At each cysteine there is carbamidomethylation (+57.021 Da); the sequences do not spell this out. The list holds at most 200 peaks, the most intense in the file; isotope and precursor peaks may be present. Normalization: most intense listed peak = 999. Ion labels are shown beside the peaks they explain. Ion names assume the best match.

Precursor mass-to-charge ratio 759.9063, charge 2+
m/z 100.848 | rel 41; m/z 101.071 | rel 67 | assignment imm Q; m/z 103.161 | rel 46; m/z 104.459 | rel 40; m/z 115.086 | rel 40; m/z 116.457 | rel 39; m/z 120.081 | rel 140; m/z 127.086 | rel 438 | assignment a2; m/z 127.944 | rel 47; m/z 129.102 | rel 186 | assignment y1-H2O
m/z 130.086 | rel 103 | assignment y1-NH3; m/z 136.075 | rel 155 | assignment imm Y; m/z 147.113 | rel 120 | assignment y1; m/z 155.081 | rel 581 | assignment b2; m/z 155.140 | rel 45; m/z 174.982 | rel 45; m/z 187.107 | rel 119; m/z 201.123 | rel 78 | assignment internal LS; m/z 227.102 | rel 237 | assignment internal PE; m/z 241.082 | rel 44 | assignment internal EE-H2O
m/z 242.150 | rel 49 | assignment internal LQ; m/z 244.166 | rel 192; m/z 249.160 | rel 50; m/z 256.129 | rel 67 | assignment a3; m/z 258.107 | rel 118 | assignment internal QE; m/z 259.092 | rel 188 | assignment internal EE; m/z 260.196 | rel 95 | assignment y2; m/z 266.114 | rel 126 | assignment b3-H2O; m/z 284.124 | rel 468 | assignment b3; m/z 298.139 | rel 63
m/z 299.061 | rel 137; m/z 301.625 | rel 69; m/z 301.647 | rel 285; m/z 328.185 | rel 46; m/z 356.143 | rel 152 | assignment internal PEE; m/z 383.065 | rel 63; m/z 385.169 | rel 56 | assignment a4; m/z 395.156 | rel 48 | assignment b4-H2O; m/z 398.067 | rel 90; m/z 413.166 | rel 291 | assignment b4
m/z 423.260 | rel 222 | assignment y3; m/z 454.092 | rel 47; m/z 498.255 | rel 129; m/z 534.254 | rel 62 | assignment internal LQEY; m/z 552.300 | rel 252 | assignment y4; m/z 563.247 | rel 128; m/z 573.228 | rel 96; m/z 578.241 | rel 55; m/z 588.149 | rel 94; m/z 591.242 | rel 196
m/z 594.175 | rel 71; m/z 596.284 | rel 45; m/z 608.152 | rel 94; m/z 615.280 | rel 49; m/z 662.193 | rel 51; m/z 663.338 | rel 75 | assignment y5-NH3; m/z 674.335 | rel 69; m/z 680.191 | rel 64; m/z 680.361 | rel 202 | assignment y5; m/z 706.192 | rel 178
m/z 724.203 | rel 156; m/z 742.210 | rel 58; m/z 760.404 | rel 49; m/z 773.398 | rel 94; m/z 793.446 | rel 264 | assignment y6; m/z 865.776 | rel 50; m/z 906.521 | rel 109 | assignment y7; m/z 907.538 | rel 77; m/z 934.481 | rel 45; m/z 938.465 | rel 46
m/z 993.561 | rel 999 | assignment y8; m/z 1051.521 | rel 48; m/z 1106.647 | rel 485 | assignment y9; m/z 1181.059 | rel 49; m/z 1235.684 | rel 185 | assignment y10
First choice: GPEELSLLQEYLK (0.99)
Mods: none | Theoretical neutral mass: 1517.7977 Da | Intensity explained: 64% | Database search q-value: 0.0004 | Observed mass: 1517.798 Da

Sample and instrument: The sample was prepared from Xenopus laevis. Sample conditions: material: calvaria bone (frontoparietal); time: stage NF60 (metamorphic tadpole). enzyme=trypsin. Acquired on Q Exactive HF-X. The software merged each recognised isotope cluster into one peak at charge 1.